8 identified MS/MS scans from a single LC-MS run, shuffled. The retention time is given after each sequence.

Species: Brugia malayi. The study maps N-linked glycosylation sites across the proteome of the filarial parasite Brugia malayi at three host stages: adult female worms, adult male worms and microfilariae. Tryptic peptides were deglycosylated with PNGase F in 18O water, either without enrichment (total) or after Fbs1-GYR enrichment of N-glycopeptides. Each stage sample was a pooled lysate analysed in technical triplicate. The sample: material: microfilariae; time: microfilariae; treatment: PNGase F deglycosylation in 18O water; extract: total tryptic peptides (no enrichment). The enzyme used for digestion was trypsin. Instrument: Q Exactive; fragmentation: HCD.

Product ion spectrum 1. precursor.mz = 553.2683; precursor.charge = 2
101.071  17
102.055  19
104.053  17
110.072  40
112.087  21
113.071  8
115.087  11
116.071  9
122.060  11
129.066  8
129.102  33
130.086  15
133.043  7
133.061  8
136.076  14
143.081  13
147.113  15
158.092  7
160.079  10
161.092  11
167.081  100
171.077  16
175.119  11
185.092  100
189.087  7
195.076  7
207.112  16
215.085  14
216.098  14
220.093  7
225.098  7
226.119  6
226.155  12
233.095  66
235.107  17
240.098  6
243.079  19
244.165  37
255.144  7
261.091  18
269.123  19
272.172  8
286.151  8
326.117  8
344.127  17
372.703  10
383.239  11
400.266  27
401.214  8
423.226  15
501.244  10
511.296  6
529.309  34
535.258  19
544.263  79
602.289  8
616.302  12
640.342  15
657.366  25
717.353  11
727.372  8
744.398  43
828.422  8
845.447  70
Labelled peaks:
y1	147.113
y2	244.165
y3	400.266
y4	529.309
y5	657.366
y6	744.398
y6 2+	372.703
y7	845.447
y7 2+	423.226
b2	261.091
y1-H2O	129.102
y1-NH3	130.086
y2-H2O	226.155
y3-NH3	383.239
y4-H2O	511.296
y5-NH3	640.342
y6-NH3	727.372
y7-NH3	828.422
b2-H2O	243.079
b3-H2O	344.127
a1	102.055
a2	233.095
precursor-H2O 2+	544.263
internal TS-CO	161.092
internal TS-H2O	171.077
internal TS	189.087
internal SQ	216.098
internal ER	286.151
internal SQER	501.244
imm Q	101.071
imm M	104.053
imm R-NH3	112.087
Proposed peptide: EMTSQERPK (0.99)
RT (min): 15.7

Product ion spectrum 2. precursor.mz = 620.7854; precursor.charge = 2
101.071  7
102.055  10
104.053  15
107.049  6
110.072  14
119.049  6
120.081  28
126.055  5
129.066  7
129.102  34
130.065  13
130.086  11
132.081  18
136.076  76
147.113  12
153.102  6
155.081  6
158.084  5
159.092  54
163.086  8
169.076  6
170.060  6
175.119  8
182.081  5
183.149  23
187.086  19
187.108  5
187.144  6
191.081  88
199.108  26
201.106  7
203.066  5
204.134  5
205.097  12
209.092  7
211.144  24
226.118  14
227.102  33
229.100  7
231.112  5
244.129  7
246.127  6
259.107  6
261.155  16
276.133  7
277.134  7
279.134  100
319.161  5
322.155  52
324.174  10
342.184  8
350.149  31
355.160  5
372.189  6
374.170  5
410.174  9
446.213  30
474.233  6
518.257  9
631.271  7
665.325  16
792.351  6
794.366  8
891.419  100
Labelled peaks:
y1	147.113
y2	261.155
y5	518.257
y6	665.325
y7	794.366
y8	891.419
y8 2+	446.213
b2	350.149
y1-H2O	129.102
y1-NH3	130.086
y2-NH3	244.129
y3-H2O	372.189
a2	322.155
internal GA-CO	101.071
internal GA	129.066
internal PE-CO	199.108
internal FG	205.097
internal PE-H2O	209.092
internal PE	227.102
internal FGA	276.133
internal PEF	374.170
internal PEFGAE	631.271
imm E	102.055
imm F	120.081
imm Y	136.076
imm W	159.092
Proposed peptide: YWPEFGAENK (0.99)
RT (min): 63.5

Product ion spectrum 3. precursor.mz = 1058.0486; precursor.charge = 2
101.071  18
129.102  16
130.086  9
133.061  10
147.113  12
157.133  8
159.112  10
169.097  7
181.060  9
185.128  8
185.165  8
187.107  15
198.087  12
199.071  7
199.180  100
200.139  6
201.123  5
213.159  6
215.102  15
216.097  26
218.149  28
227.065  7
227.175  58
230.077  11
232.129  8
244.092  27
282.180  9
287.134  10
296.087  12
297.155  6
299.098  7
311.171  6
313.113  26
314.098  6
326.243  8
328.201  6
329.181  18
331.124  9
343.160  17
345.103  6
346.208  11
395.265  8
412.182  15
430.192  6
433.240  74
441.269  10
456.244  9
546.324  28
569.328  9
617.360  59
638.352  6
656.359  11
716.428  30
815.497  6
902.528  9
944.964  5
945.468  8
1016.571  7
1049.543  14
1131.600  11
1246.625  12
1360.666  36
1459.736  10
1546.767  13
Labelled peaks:
y1	147.113
y2	218.149
y3	346.208
y4	433.240
y5	546.324
y6	617.360
y7	716.428
y8	815.497
y9	902.528
y10	1016.571
y11	1131.600
y12	1246.625
y13	1360.666
y14	1459.736
y15	1546.767
y18 2+	944.964
b2	227.175
b3	326.243
b4	441.269
b5	569.328
b6	656.359
y1-H2O	129.102
y1-NH3	130.086
y2-H2O	200.139
y2-NH3	201.123
y3-NH3	329.181
b6-H2O	638.352
a2	199.180
precursor-NH3 2+	1049.543
internal AL-CO	157.133
internal SV-CO	159.112
internal SV-H2O	169.097
internal AL	185.128
internal IV-CO	185.165
internal SV	187.107
internal QS-H2O	198.087
internal IV	213.159
internal VD	215.102
internal QS	216.097
internal ND	230.077
internal DQ	244.092
internal SQA	287.134
internal DQS-H2O	313.113
internal DQS	331.124
internal VDQ	343.160
internal NDD	345.103
internal VDQS	430.192
internal IVDQ	456.244
imm Q	101.071
y18 2+ iso1	945.468
Proposed peptide: LIVDQSVNDDNSVVALSQAK (0.99)
RT (min): 76.4

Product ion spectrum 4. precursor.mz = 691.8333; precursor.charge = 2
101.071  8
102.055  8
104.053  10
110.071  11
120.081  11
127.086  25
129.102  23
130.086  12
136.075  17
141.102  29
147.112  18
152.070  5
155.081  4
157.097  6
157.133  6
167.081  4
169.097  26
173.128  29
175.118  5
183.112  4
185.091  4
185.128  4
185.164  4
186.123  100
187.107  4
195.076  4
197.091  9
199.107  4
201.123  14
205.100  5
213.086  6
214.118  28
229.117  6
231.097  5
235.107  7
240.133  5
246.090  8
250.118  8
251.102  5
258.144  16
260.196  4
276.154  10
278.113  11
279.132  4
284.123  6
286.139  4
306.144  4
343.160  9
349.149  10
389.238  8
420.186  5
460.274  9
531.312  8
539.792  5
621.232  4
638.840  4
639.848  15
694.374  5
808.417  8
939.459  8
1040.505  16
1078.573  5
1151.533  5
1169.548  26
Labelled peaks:
y1	147.112
y2	276.154
y3	389.238
y4	460.274
y5	531.312
y6	694.374
y7	808.417
y8	939.459
y9	1040.505
y10	1169.548
b2	214.118
b3	343.160
y1-H2O	129.102
y1-NH3	130.086
y2-H2O	258.144
y10-H2O	1151.533
b2-NH3	197.091
a2	186.123
internal AI-CO	157.133
internal AI	185.128
internal VE-CO	201.123
internal ET-H2O	213.086
internal VE	229.117
internal ET	231.097
internal YA	235.107
internal MN	246.090
internal NY-CO	250.118
internal NY	278.113
internal YAA	306.144
internal NYA	349.149
internal NYAA	420.186
imm E	102.055
imm M	104.053
imm Y	136.075
Proposed peptide: NVETMNYAAIEK (0.99)
RT (min): 52.5

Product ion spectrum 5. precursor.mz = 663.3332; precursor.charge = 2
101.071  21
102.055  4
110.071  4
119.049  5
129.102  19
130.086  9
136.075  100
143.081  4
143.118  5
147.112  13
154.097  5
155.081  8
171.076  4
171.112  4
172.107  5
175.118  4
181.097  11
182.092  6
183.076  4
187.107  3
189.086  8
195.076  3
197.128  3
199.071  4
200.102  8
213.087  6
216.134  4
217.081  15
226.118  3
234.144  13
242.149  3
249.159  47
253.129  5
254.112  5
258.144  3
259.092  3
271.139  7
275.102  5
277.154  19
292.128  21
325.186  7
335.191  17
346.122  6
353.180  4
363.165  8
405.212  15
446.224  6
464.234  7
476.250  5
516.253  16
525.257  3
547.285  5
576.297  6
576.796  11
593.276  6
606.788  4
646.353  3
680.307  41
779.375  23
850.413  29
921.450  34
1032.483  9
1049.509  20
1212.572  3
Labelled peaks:
y1	147.112
y2	234.144
y3	335.191
y4	464.234
y5	593.276
y6	680.307
y7	779.375
y8	850.413
y9	921.450
y10	1049.509
y10 2+	525.257
y11	1212.572
y11 2+	606.788
b2	277.154
b3	405.212
b4	476.250
b5	547.285
b6	646.353
y1-H2O	129.102
y1-NH3	130.086
y2-H2O	216.134
y4-H2O	446.224
y10-NH3	1032.483
y10-H2O 2+	516.253
a2	249.159
internal AA	143.081
internal AV-CO	143.118
internal TS-H2O	171.076
internal AV	171.112
internal QA-CO	172.107
internal VS	187.107
internal TS	189.086
internal SE-H2O	199.071
internal QA	200.102
internal SE	217.081
internal AAV	242.149
internal AVS	258.144
internal EE	259.092
internal QAA	271.139
internal YQ	292.128
internal SEE	346.122
internal YQA	363.165
imm Q	101.071
imm E	102.055
imm Y	136.075
Proposed peptide: IYQAAVSEETSK (0.99)
RT (min): 33.2

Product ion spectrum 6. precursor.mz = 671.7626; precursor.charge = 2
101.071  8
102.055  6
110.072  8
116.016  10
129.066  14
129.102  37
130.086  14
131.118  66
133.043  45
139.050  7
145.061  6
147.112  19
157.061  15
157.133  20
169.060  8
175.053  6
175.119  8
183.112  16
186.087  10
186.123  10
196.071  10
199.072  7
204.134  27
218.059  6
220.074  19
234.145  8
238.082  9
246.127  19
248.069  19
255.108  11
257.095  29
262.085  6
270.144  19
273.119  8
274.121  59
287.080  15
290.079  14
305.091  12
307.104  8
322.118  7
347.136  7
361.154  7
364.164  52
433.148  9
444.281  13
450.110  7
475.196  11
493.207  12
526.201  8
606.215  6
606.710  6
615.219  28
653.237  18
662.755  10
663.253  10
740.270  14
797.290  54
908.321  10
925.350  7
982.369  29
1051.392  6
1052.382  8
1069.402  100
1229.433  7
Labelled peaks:
y1	147.112
y2	204.134
y3	364.164
y4	493.207
y5	653.237
y6	740.270
y7	797.290
y8	925.350
y9	982.369
y10	1069.402
y11	1229.433
y11 2+	615.219
b2	274.121
b3	361.154
y1-H2O	129.102
y1-NH3	130.086
y2-H2O	186.123
y3-NH3	347.136
y4-H2O	475.196
y8-NH3	908.321
y10-H2O	1051.392
y10-NH3	1052.382
y10-H2O 2+	526.201
y11-H2O 2+	606.215
y11-NH3 2+	606.710
a2	246.127
precursor-H2O 2+	662.755
precursor-NH3 2+	663.253
internal SG	145.061
internal GQ	186.087
internal C(+57.02)G	218.059
internal C(+57.02)S-CO	220.074
internal C(+57.02)S	248.069
internal SGQ-H2O	255.108
internal C(+57.02)E-CO	262.085
internal SGQ	273.119
internal C(+57.02)SG-H2O	287.080
internal C(+57.02)E	290.079
internal C(+57.02)SG	305.091
internal C(+57.02)SGQ	433.148
internal C(+57.02)EC(+57.02)	450.110
imm Q	101.071
imm E	102.055
imm C(cam)	133.043
Proposed peptide: IC(+57.02)SGQGSC(+57.02)EC(+57.02)GK (0.99)
RT (min): 15.1

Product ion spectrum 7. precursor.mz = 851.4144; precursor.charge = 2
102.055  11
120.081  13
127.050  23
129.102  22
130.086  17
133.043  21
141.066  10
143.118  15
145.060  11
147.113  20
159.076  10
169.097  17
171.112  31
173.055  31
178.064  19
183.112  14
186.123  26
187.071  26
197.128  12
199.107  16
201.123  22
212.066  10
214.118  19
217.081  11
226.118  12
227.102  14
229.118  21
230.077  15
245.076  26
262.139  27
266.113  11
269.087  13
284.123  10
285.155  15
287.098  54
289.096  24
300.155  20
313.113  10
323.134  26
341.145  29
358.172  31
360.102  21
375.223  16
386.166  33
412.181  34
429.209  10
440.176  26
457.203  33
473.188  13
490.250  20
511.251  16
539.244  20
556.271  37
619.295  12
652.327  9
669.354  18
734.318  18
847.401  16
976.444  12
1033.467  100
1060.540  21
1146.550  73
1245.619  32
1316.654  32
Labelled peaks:
y1	147.113
y2	262.139
y3	375.223
y4	490.250
y5	619.295
y6	734.318
y7	847.401
y8	976.444
y9	1033.467
y10	1146.550
y11	1245.619
y12	1316.654
b2	173.055
b3	287.098
b4	386.166
b5	457.203
b6	556.271
b7	669.354
y1-H2O	129.102
y1-NH3	130.086
b3-H2O	269.087
b5-NH3	440.176
b6-NH3	539.244
b7-NH3	652.327
a2	145.060
a4	358.172
a5	429.209
internal VA-CO	143.118
internal GE-CO	159.076
internal VA	171.112
internal NV-CO	186.123
internal GE	187.071
internal LD-CO	201.123
internal NV	214.118
internal DE-CO	217.081
internal LD	229.118
internal DN	230.077
internal DE	245.076
internal NVA	285.155
internal IGE	300.155
internal DED	360.102
internal LDED	473.188
imm E	102.055
Proposed peptide: GDNVAVIGELDEDLDK (0.99)
RT (min): 88.4

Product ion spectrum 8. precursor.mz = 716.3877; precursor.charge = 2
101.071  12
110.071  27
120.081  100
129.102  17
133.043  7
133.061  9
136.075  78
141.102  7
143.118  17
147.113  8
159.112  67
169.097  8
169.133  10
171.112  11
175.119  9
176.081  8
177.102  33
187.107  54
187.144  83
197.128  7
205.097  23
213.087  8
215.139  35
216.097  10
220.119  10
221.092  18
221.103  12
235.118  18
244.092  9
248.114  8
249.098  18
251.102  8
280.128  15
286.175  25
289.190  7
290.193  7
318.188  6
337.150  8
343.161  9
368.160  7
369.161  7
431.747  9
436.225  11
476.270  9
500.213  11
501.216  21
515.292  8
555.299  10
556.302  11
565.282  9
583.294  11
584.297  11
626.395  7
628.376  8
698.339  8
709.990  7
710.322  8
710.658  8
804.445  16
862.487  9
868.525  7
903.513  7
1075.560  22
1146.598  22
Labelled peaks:
y1	147.113
y4	476.270
y7	804.445
y8	903.513
y10	1075.560
y11	1146.598
b2	187.107
b3	286.175
y1-H2O	129.102
b2-H2O	169.097
a2	159.112
internal AGD	244.092
internal NID	343.161
Proposed peptide: SVVAGDVTNIDTLK (0.99)
RT (min): 65.1